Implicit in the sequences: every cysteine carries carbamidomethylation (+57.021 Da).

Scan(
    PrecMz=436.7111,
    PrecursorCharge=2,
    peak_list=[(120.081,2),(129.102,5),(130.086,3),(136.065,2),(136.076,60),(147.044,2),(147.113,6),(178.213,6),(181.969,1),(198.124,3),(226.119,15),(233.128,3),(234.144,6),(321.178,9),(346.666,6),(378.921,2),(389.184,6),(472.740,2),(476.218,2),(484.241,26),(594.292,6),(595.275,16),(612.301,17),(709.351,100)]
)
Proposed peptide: YPQYSSK
Confidence in the match: 0.99
Modified residues: none | Molecular formula: C40H57N9O13 | Calculated monoisotopic mass: 871.4076 Da | Precursor mass error: +0.1 ppm | Bond coverage: 6 of 6 | Precursor neutral mass: 871.408 Da
Fragment matches: 129.102: y1-18 | 130.086: y1-17 | 136.076: imm Y | 147.113: y1 | 198.124: PQ-28 internal | 226.119: PQ internal | 233.128: a2 | 234.144: y2 | 321.178: y3 | 346.666: y6-17^2+ | 389.184: b3 | 476.218: PQYS internal | 484.241: y4 | 594.292: y5-18 | 595.275: y5-17 | 612.301: y5 | 709.351: y6

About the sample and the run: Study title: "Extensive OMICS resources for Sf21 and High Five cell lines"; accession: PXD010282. Species in the dataset: Spodoptera frugiperda and Trichoplusia ni. Sample conditions: strain: High Five; material: cells; extract: tryptic peptides, high pH reversed-phase prefractionated; method: MaxQuant Andromeda peak list, HCD FTMS. The sample was digested using trypsin. Processing: isotope clusters collapsed and converted to charge 1; other peaks left as measured.